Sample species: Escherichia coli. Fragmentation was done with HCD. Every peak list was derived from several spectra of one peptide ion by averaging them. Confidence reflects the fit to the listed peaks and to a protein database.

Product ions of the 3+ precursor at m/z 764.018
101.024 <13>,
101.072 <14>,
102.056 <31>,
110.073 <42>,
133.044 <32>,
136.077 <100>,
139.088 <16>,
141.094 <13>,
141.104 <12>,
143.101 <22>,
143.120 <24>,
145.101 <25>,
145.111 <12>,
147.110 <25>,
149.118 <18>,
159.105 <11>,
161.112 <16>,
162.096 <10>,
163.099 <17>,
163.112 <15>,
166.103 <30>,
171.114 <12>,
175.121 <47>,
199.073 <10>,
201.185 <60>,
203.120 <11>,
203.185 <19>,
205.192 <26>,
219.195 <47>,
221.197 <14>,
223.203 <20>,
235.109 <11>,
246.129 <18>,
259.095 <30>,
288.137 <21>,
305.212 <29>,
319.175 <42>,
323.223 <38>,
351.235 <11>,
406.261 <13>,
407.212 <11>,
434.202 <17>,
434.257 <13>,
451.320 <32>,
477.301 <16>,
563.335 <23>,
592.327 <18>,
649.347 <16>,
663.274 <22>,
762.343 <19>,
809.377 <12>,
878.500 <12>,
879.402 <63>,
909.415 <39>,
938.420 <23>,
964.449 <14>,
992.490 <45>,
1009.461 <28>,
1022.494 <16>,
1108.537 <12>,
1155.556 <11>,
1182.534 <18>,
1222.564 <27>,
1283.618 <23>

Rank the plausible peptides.
(itraq8)-TAN(deam)GC(cam)EAVC(cam)IFVNDDGSR
Est. probability: 99%

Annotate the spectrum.
E immonium 102.056; C(cam) immonium 133.044; y_1 175.121; whole tag 305.212; y_3 319.175; b_1 406.261; y_4 434.202; b_2 477.301; b_3 592.327; b_4 649.347; y_6 663.274; y_7 762.343; b_5 809.377; y_8 909.415; b_6 938.420; b_7 1009.461; y_9 1022.494; b_8 1108.537; y_10 1182.534

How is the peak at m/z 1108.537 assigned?
m/z 1108.537 is labelled b_8, which refers to the first 8 residues (TANGCEAV), charge 1+.